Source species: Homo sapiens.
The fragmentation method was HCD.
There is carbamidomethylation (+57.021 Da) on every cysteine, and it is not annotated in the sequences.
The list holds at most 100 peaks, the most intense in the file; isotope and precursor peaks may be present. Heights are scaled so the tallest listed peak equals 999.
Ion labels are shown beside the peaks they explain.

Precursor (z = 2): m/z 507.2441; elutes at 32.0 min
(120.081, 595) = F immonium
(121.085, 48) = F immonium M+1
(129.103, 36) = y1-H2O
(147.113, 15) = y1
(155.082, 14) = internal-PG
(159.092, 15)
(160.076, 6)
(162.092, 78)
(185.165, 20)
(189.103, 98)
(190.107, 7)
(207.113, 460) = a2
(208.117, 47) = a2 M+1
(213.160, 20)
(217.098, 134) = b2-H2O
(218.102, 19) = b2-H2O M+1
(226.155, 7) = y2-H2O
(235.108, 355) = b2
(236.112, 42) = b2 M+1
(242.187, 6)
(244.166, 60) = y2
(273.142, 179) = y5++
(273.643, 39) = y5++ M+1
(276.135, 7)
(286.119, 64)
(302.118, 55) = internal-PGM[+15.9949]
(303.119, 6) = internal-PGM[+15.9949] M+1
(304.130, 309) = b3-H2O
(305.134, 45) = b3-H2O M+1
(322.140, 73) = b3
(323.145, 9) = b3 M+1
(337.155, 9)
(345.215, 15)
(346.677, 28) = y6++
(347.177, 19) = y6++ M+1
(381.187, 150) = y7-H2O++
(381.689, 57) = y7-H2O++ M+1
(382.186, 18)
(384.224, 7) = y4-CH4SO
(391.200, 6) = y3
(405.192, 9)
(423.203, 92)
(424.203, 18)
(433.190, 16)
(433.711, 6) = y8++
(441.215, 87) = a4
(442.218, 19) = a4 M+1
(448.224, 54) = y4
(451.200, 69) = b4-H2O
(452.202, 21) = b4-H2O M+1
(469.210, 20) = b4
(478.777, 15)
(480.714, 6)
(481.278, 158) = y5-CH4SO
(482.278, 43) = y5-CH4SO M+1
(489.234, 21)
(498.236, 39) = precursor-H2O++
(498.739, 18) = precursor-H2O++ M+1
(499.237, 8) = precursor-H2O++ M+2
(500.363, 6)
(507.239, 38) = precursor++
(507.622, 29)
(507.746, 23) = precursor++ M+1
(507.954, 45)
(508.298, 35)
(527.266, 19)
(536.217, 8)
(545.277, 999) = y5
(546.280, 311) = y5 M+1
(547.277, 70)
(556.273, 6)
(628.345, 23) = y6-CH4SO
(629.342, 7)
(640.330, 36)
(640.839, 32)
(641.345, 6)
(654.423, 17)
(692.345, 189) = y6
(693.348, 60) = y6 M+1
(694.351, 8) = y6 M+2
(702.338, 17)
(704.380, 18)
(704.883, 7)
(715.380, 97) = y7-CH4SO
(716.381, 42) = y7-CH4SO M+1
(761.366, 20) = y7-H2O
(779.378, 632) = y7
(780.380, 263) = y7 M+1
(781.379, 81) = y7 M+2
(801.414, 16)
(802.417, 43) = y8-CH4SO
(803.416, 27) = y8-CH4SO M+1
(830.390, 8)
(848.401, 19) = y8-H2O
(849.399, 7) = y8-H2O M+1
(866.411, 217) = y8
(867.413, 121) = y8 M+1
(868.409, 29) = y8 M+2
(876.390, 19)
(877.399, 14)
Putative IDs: {"FSSFPGM[+15.9949]PK": 0.99}
Mods: oxidation on M7 | Chemical formula: C47H68N10O13S | Calculated monoisotopic mass: 1012.4688 Da | Precursor error: +4.8 ppm | Share of listed intensity explained: 87% | Protein's organism: Homo sapiens | Measured neutral mass: 1012.474 Da | Residues the ladder does not order: none